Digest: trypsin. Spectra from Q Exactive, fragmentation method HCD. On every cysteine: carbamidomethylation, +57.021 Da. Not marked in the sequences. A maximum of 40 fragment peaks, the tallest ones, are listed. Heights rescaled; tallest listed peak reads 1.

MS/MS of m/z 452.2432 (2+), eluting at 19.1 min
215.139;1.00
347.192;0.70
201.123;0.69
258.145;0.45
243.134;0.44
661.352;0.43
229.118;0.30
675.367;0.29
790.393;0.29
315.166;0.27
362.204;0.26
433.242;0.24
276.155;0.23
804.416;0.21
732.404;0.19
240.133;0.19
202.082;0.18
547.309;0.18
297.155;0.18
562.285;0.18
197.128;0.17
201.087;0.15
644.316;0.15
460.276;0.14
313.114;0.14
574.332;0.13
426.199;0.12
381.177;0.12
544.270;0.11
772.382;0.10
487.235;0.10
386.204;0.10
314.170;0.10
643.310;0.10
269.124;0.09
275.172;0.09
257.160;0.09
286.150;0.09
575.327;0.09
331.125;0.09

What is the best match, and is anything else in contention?
* LENSIAEK: very high, 99%

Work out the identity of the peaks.
y2 = 276.155, y3 = 347.192, y4 = 460.276, y5 = 547.309, y6 = 661.352, y7 = 790.393, b2 = 243.134, y2-H2O = 258.145, y7-H2O = 772.382, b4-H2O = 426.199, a2 = 215.139, internal-AE = 201.087, internal-SI = 201.123, internal-NS = 202.082, internal-NSI-H2O = 297.155, internal-ENS-H2O = 313.114, internal-IAE = 314.170, internal-NSI = 315.166, internal-ENS = 331.125, internal-NSIA = 386.204

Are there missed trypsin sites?
Zero.

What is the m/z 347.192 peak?
For m/z 347.192, the assignment is y3: the last 3 residues (AEK), charge 1+.

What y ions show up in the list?
y2, y3, y4, y5, y6 and y7.